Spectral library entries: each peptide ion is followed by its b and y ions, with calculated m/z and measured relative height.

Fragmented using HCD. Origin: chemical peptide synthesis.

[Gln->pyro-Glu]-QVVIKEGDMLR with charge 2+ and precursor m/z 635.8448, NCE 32
* 175.119(15) (y1+)
* 211.108(1) (b2+)
* 288.203(3) (y2+)
* 310.176(27) (b3+)
* 419.243(29) (y3+)
* 423.260(8) (b4+)
* 424.718(46) (y7++)
* 481.260(27) (y8++)
* 530.795(10) (y9++)
* 534.270(4) (y4+)
* 591.292(48) (y5+)
* 680.398(10) (b6+)
* 720.334(100) (y6+)
* 737.419(1) (b7+)
* 848.429(88) (y7+)
* 852.446(7) (b8+)
* 961.514(24) (y8+)
* 983.487(2) (b9+)
* 1060.582(3) (y9+)

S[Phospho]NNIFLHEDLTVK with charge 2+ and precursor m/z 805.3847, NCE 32
* 147.113(36) (y1+)
* 246.181(24) (y2+)
* 282.049(11) (b2+)
* 347.229(13) (y3+)
* 396.091(22) (b3+)
* 421.224(7) (y7++)
* 460.313(21) (y4+)
* 477.766(2) (y8++)
* 509.176(10) (b4+)
* 551.301(13) (y9++)
* 575.340(16) (y5+)
* 607.843(8) (y10++)
* 656.244(3) (b5+)
* 664.864(10) (y11++)
* 704.383(27) (y6+)
* 721.886(6) (y12++)
* 841.441(72) (y7+)
* 954.525(49) (y8+)
* 1035.430(4) (b8+)
* 1101.594(100) (y9+)
* 1150.456(5) (b9+)
* 1214.678(20) (y10+)
* 1263.541(3) (b10+)
* 1328.721(2) (y11+)
* 1364.588(2) (b11+)

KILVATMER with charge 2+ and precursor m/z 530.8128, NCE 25
* 175.119(8) (y1+)
* 242.186(22) (b2+)
* 355.270(11) (b3+)
* 454.339(10) (b4+)
* 525.376(5) (b5+)
* 536.250(12) (y4+)
* 607.287(40) (y5+)
* 626.424(2) (b6+)
* 706.355(37) (y6+)
* 819.439(100) (y7+)
* 886.507(3) (b8+)
* 932.523(50) (y8+)